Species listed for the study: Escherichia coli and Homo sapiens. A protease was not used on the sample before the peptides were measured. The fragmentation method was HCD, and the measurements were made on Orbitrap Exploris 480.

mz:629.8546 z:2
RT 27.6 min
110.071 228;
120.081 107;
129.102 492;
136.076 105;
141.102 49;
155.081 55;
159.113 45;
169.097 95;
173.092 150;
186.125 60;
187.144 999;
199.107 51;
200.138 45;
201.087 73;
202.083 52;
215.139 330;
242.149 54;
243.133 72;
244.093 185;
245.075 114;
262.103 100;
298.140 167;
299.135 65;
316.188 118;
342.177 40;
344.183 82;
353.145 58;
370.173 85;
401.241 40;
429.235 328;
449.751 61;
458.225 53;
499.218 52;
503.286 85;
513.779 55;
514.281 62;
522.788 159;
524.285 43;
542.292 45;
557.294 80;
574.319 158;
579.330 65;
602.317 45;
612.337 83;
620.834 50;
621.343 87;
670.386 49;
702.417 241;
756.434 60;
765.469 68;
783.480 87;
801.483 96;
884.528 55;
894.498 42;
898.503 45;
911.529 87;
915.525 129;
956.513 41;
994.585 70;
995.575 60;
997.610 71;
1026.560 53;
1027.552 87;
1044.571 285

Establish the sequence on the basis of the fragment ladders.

For the precursor at m/z 629.8546 in charge state 2+, the neutral mass is 1257.695 Da.

y ladder as read from the C-terminus, with water plus a proton (19.018) as the base:
y2 262.103: +243.085 = a mass that would fit D + Q, or E + N, or G + W
y4 503.286: +241.183 = a mass that would fit K + L/I
y5 574.319: +71.033 = A
y6 702.417: +128.098 = K
y7 801.483: +99.066 = V
y8 915.525: +114.042 = N
y9 1044.571: +129.046 = E
Last y ion to MH+: 214.13 = a mass that would fit L/I + T

With a proton (1.007) as the starting point, the b ladder from the N-terminus reads:
b2 215.139: +214.132 = a mass that would fit L/I + T
b3 344.183: +129.044 = E
b4 458.225: +114.042 = N
b5 557.294: +99.069 = V
b7 756.434: +199.140 = a mass that would fit A + K
b8 884.528: +128.094 = K
b9 997.610: +113.082 = L/I
Spacing between the final b ion and MH+ minus water: 243.08 = a mass that would fit D + Q, or E + N, or G + W

Result: [214.132 Da]ENVKAKL[243.085 Da], incomplete where a mass is shown. Any L could be I.

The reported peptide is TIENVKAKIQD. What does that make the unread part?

214.132 = TI (calculated 214.132)
243.085 = QD (calculated 243.086)
Whole peptide: calculated 1257.693 Da, measured 1257.695.

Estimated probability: 99%
What each peak is:
a2	187.144
b2	215.139
y9	1044.571
y6	702.417
y2-H2O	244.093
y9^2+	522.788
y5	574.319
y8	915.525
a3	316.188
y2-NH3	245.075
y2	262.103
y7	801.483
y9-NH3	1027.552
prec-NH3^2+	621.343
y7-H2O	783.480
y4	503.286
b3	344.183
b5	557.294
IE internal	243.133
b9	997.610
y10^2+	579.330
y9-NH3^2+	514.281
y8-NH3^2+	449.751
b7	756.434
b8	884.528
y9-H2O^2+	513.779
IQ internal	242.149
y9-H2O	1026.560
b4	458.225
y8-NH3	898.503
KA internal	200.138
y7^2+	401.241